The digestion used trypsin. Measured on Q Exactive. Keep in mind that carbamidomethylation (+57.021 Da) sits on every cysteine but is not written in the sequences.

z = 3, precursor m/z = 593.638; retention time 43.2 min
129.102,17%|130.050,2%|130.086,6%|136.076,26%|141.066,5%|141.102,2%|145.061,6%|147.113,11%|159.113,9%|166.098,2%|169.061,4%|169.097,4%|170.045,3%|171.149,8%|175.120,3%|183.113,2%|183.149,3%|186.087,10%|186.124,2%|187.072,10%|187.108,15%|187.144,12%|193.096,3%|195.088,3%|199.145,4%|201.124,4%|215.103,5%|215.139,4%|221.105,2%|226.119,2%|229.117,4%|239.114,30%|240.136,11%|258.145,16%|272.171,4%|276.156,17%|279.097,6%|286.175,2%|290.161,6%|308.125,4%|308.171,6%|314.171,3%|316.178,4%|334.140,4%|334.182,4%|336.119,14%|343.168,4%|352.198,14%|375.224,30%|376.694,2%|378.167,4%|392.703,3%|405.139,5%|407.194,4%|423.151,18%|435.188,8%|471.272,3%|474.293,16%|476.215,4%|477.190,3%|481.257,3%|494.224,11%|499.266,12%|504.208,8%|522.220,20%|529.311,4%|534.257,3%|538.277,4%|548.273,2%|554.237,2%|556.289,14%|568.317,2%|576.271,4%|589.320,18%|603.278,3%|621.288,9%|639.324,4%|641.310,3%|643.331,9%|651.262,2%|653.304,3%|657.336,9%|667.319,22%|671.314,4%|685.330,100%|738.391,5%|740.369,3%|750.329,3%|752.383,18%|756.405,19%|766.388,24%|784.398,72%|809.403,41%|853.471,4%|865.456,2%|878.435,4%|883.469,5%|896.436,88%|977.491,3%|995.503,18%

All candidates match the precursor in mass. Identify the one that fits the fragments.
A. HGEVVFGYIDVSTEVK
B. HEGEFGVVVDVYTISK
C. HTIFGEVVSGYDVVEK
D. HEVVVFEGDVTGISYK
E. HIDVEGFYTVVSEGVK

Option C. b and y ions matched in the spectrum: 3 for A, 1 for B, 20 for C, 1 for D and 1 for E.

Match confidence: high, 99%
What each peak is:
- y1-H2O, 129.102
- y1-NH3, 130.086
- imm. Y, 136.076
- int. SG, 145.061
- y1, 147.113
- int. VS-CO, 159.113
- int. GE-H2O, 169.061
- int. VS-H2O, 169.097
- int. VV-CO, 171.149
- int. GE, 187.072
- int. VS, 187.108
- int. TI-CO, 187.144
- int. VV, 199.145
- int. EV-CO, 201.124
- int. DV, 215.103
- int. TI, 215.139
- b2-H2O, 221.105
- int. EV, 229.117
- b2, 239.114
- y2-H2O, 258.145
- y2, 276.156
- int. YD, 279.097
- int. VVS, 286.175
- int. SGY, 308.125
- int. DVV, 314.171
- int. FGE, 334.140
- int. GYD, 336.119
- b6^2, 343.168
- b3, 352.198
- y3, 375.224
- y6^2, 376.694
- int. YDV, 378.167
- b7^2, 392.703
- int. VSGY, 407.194
- int. SGYD, 423.151
- int. GYDV, 435.188
- a4, 471.272
- y4, 474.293
- b4-H2O, 481.257
- b4, 499.266
- b5-H2O, 538.277
- b5, 556.289
- y5, 589.320
- b12^2, 653.304
- a6, 657.336
- b6-H2O, 667.319
- b6, 685.330
- y6, 752.383
- a7, 756.405
- b7-H2O, 766.388
- b7, 784.398
- y7, 809.403
- b8-H2O, 865.456
- b8, 883.469
- y8, 896.436
- y9-H2O, 977.491
- y9, 995.503